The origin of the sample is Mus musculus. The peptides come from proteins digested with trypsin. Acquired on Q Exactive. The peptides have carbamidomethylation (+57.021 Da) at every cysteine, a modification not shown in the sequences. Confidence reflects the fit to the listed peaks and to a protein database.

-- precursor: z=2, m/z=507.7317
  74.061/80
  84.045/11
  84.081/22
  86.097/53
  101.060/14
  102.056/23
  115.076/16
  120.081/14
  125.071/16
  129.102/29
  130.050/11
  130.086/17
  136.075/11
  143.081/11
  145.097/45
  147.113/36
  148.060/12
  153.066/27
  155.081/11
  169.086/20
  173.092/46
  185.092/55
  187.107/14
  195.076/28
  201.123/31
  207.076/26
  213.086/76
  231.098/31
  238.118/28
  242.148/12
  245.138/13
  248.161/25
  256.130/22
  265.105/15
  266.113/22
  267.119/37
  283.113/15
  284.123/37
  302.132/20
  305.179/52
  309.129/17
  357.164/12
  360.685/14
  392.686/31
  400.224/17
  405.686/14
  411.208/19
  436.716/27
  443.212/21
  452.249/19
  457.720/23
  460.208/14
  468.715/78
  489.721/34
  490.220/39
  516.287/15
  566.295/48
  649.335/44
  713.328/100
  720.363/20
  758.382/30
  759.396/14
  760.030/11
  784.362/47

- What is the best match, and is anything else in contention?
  {"[Acetyl]-STAM[Oxidation]NFGTK": 0.99}

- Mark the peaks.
  713.33 → y6+
74.06 → immonium T
213.09 → b2-H2O+
305.18 → y3+
566.30 → y5+
784.36 → y7+
649.34 → y6-CH4SO+
284.12 → b3-H2O+
147.11 → y1+
392.69 → y7++
231.10 → b2+
129.10 → y1-H2O+
248.16 → y2+
102.06 → a1+
84.08 → immonium K-NH3
443.21 → y8++
302.13 → b3+
720.36 → y7-CH4SO+
452.25 → y4+
130.09 → y1-NH3+
360.69 → y7-CH4SO++
120.08 → immonium F
357.16 → y6++
130.05 → b1+

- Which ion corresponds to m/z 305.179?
  m/z 305.179 corresponds to y3+, i.e. the last 3 residues (GTK), charge 1+.

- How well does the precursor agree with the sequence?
  A theoretical m/z of 507.7317 puts the error at 0.0 ppm.

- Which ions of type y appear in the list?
  y1, y2, y3, y4, y5, y6, y7 and y8.

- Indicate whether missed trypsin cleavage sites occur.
  Zero.